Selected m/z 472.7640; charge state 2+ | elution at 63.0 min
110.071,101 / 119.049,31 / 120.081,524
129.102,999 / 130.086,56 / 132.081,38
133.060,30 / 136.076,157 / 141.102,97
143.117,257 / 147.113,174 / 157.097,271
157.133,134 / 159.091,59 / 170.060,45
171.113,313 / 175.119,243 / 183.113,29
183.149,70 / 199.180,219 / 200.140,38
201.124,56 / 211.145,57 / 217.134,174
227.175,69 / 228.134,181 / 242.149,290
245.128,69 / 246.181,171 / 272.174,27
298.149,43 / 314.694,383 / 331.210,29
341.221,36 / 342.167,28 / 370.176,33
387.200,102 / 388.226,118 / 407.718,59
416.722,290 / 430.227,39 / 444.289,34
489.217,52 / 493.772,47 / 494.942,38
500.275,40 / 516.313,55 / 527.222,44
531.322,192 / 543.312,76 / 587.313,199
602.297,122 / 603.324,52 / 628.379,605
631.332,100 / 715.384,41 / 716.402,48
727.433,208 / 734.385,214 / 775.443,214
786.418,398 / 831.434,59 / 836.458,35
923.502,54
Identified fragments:
  175.119 y1
  387.200 y3
  500.275 y4
  587.313 y5
  734.385 y6
  831.434 y7
  211.145 b2
  370.176 y3-NH3
  183.149 a2
  120.081 immonium F
Best candidate: IPFSLPDR 0.99
Mods: none
Elemental formula: C44H69N11O12
Error: +0.8 ppm
Matched intensity: 17%
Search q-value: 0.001
Protein match: Laminin subunit beta-1 (LanB1, P11046)
Protein positions: 676-683
Organism: Drosophila melanogaster
Measured neutral mass: 943.513 Da

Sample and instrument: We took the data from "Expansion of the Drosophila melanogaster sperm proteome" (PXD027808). The sample is from Drosophila melanogaster. Sample conditions: strain: w1118; material: sperm from seminal vesicles; time: 7 days old; medium: cornmeal medium. The enzyme used for digestion was trypsin. MS used: Q Exactive.